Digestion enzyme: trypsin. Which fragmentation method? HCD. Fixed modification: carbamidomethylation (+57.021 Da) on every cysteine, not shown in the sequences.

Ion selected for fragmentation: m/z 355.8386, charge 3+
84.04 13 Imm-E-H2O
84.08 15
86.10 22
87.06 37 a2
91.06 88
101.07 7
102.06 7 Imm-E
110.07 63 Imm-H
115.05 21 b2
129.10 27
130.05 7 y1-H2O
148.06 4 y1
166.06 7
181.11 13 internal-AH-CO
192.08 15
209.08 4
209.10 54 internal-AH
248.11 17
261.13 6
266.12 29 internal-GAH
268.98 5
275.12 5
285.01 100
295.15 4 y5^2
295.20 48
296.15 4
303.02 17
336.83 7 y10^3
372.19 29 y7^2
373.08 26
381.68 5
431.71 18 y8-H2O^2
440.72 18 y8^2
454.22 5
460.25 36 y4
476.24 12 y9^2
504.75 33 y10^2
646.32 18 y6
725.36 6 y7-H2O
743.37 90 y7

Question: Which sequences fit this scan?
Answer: {"GGAHPGEGRVE": 0.99}